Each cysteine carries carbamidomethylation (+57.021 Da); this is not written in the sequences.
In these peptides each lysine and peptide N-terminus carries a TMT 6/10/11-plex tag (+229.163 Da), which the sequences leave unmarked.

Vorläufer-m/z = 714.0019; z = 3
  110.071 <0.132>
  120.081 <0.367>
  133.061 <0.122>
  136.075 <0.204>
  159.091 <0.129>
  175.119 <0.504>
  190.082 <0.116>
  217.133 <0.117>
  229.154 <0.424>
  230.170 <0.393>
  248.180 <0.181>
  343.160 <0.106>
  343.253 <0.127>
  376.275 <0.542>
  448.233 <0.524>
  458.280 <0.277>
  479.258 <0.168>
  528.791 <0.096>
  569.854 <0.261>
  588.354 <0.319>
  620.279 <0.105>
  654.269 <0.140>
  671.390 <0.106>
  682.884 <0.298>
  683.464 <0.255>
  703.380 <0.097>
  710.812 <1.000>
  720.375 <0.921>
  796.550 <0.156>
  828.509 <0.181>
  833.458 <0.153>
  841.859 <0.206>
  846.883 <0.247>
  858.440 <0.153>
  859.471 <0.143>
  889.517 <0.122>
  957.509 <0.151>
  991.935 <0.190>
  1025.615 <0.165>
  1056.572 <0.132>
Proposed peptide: LDFDIPFYEEGDAMAR + a sodium ion in place of a proton (+21.982 Da) (site open) [40%]
Observed mass: 2138.984 Da
Assignments:
ion	m/z
imm F	120.081
imm Y	136.075
y1	175.119
cleaved tag	230.170
b1	343.253
y4	448.233
b2	458.280
y6	620.279
y11²⁺	654.269
y12²⁺	710.812
b4	720.375
b5	833.458
y14²⁺	841.859

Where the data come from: Species of origin: Oceanidesulfovibrio marinus. Recorded for this sample: run type: fraction series; strain: CS1; material: cells. The protease used was trypsin. Tandem mass spectra were obtained on Q Exactive Plus by means of HCD fragmentation.